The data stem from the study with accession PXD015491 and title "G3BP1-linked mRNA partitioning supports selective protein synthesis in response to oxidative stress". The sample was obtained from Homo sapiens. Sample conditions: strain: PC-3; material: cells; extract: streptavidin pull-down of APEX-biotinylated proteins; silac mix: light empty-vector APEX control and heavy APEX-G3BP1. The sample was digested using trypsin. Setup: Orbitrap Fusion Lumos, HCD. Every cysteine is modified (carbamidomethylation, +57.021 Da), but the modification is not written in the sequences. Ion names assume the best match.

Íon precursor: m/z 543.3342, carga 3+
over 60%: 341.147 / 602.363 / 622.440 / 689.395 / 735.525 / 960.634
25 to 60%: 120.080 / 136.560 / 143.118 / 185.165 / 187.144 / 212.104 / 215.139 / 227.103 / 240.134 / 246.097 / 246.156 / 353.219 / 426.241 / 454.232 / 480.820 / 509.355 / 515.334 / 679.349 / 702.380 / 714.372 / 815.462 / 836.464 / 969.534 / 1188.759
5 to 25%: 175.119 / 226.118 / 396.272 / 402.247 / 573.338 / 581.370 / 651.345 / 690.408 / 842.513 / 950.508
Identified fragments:
ion	m/z
y_3 +QLK(+8)	396.272
y_4 +L	509.355
y_5 +L	622.440
y_6 +I	735.525
y_8 +PQ	960.634
y_8++	480.820
b_2 +IT	215.139
b_6-NH3	651.345
a_2	187.144
int(PEN)	341.147
int(PENL)	454.232
Assignment: ITPENLPQILLQLK(+8), 90%
Molecular formula: C69[13C]6H130N16[15N]2O21 | Monoisotopic mass: 1626.9800 Da | Precursor error: +0.5 ppm | Bonds covered: 6 of 13 | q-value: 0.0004 | Source protein: Matrin-3 (MATR3, P43243) | Organism: Homo sapiens | Measured neutral mass: 1626.981 Da